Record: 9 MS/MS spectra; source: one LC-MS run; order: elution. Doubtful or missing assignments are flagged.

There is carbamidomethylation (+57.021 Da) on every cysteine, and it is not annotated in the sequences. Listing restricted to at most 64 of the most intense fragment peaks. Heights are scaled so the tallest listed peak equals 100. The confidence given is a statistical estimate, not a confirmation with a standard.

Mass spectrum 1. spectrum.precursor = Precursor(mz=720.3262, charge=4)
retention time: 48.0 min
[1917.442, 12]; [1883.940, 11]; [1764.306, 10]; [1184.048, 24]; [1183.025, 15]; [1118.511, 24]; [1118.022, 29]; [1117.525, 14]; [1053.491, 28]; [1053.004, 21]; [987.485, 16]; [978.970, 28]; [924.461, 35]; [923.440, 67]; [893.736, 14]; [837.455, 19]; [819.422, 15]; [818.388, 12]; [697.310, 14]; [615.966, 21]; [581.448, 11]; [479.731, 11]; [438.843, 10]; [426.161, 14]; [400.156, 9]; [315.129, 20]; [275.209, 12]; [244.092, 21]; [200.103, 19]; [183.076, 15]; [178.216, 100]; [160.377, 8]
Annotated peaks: y2+ +KK 275.209, y7+ 819.422, y13++ 697.310, y14++ +K[+114.0429] 818.388, y16++ +PL 923.440, y16+++ 615.966, y17++ +Q 987.485, y18++ +M 1053.004, y19++ +E 1117.525, y20++ +M 1183.025, y24+++ 893.736, b2+ +AQ 200.103, b3+ +D 315.129, y17-NH3++ 978.970, b2-NH3+ 183.076, b5-NH3+ 426.161, int QD 244.092, y19++ isotope 1118.022
Assignment: AQDGAAMEMQPLK[+114.0429]SEEGGDGDEKDKK (prob. 90%)
Chemical formula: C115H188N34O48S2
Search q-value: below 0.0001
Taxon: Homo sapiens

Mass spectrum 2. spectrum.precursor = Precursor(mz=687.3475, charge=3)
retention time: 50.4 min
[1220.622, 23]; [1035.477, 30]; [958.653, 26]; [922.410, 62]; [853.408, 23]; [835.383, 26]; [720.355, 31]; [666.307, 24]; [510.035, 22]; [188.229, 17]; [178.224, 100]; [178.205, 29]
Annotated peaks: y6+ 720.355, y7+ +D 835.383, y8+ +S 922.410, y9+ +L 1035.477
Assignment: KINPENSK[+114.0429]LSDLDSETR (prob. 55%) / K[+114.0429]INPENSKLSDLDSETR (prob. 35%)
Taxon: Homo sapiens

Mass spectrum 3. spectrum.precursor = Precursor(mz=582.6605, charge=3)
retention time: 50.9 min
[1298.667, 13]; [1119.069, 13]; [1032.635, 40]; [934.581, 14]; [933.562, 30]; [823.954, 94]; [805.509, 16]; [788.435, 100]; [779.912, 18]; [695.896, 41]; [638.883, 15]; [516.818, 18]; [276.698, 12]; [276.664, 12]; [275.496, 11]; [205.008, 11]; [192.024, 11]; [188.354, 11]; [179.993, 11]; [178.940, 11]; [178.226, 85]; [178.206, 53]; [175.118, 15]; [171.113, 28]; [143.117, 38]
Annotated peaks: y1+ +R 175.118, y5+ 805.509, y6+ +Q 933.562, y7+ +V 1032.635, y7++ 516.818, y11++ 695.896, y13++ +GQ 788.435, y14++ +A 823.954, b2+ +VA 171.113, y13-NH3++ 779.912, a2+ 143.117
Assignment: VAGQDGSVVQFK[+114.0429]IKR (prob. 55%) / VAGQDGSVVQFKIK[+114.0429]R (prob. 45%)

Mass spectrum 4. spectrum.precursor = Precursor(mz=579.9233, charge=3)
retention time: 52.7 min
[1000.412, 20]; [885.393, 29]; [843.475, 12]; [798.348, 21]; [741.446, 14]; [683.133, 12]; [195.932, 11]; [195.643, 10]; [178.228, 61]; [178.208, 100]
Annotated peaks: y7+ 798.348, y8+ +S 885.393, y9+ +D 1000.412
Assignment: GQK[+114.0429]YFDSGDYNMAK (prob. 60%)

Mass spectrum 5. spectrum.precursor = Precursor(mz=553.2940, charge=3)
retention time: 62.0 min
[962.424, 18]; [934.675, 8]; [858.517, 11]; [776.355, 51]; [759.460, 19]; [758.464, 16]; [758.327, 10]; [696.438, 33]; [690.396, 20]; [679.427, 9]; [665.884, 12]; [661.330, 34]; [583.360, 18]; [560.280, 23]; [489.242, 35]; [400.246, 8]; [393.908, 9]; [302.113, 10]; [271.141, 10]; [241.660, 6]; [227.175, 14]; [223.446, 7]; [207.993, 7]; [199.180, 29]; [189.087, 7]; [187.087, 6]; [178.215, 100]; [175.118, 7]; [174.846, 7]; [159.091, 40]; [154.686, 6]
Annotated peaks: y1+ +R 175.118, y4+ +GQE 489.242, y5+ +A 560.280, y6+ +T 661.330, y7+ +D 776.355, y8+ +W 962.424, b4+ 583.360, b5+ +I 696.438, b5-NH3+ 679.427, int WD 302.113, W immonium 159.091
Assignment: VK[+114.0429]LQIWDTAGQER (prob. 99%)
Chemical formula: C72H116N22O23
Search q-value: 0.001

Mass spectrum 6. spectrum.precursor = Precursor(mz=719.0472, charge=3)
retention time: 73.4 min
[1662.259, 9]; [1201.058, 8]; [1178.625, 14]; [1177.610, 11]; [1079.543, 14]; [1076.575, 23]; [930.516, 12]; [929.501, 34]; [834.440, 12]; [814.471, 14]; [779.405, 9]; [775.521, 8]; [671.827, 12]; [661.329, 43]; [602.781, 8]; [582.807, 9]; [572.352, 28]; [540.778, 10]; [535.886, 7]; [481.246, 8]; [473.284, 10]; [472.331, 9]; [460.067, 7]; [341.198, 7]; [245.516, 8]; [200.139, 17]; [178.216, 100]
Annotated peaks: y4+ 473.284, y5+ +V 572.352, y7+ +EI 814.471, y8+ +D 929.501, y9+ +F 1076.575, y10+ +T 1177.610, b9+ 1079.543, y15-H2O++ 834.440, b8-NH3++ 481.246, a2+ 200.139
Assignment: NIK[+114.0429]HSGNITFDEIVNIAR (prob. 90%)
Chemical formula: C93H151N29O30
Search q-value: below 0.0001
Taxon: Homo sapiens

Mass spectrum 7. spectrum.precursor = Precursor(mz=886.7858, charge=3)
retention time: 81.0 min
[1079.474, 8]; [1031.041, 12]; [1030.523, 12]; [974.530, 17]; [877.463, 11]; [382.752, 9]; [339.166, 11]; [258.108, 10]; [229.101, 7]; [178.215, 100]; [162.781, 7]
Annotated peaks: y7+ 877.463, y8+ +P 974.530, y17++ 1030.523, b2+ +EQ 258.108, b3-H2O+ 339.166
Assignment: EQVLEPMLNGTEK[+114.0429]TPPLITDYR (prob. 60%)

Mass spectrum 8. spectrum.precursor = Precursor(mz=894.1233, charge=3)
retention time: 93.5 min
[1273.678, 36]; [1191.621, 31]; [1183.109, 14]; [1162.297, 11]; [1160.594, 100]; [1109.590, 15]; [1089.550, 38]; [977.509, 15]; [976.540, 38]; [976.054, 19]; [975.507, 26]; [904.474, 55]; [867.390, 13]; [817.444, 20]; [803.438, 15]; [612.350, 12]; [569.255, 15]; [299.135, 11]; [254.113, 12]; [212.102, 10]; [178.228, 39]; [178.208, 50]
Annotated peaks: y7+ 817.444, y8+ +S 904.474, y9+ +A 975.507, y10+ +N 1089.550, y11+ +A 1160.594, y12+ +I 1273.678, y22++ 1191.621, b3+ +GGP 212.102, b4+ +S 299.135, b10+ 867.390, y22-NH3++ 1183.109, int PGDVEA 569.255
Assignment: GGPSPGDVEAIK[+114.0429]NAIANASTLAEVER (prob. 90%)
Chemical formula: C112H186N34O42
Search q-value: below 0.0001
Taxon: Homo sapiens

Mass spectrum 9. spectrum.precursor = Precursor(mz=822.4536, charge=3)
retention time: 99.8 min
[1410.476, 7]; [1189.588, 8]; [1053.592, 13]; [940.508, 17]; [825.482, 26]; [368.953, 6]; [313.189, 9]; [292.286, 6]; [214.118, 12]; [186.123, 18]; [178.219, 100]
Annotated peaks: y7+ 825.482, y8+ +D 940.508, y9+ +I 1053.592, b2+ +NV 214.118, b3+ +V 313.189, a2+ 186.123
Assignment: NVVAECLGK[+114.0429]LTLIDPETLLPR (prob. 90%)
Chemical formula: C108H185N29O34S
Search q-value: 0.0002
Taxon: Homo sapiens

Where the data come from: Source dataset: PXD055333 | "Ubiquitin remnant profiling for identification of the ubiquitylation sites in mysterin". Derived from Homo sapiens. Conditions of this sample: strain: HEK293T; material: cells; extract: K-ε-GG ubiquitin remnant peptide enrichment. Peptides were produced with trypsin as the protease. Precursors were fragmented using HCD; instrument: Orbitrap Fusion Lumos.